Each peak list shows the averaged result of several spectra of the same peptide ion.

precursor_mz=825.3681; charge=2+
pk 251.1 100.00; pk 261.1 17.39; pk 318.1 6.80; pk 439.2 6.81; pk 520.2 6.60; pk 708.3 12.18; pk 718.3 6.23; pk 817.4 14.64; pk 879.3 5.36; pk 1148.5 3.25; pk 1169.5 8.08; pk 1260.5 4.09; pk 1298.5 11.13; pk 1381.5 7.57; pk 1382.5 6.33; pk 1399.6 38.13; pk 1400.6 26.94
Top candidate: LHTEEEGTSFEENK
Posterior probability: 90%
Mods: none
Formula: C69H104N18O29
Calculated monoisotopic mass: 1648.7217 Da
Explained intensity: 78%
Bond coverage: 5 of 13
Protein match: DNA-directed RNA polymerase subunit alpha (rpoA, P09562)
Position in protein: 230-243
Taxon: Zea mays
Peaks accounted for:
- 251.1: b2
- 261.1: y2
- 879.3: b8-H2O
- 1169.5: y10
- 1260.5: b11
- 1298.5: y11
- 1381.5: y12-H2O
- 1399.6: y12
- 1400.6: y12 isotope

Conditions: The sample is from Zea mays. Precursor fragmentation: HCD. Fragment masses are of low resolution, good to about 0.5 m/z.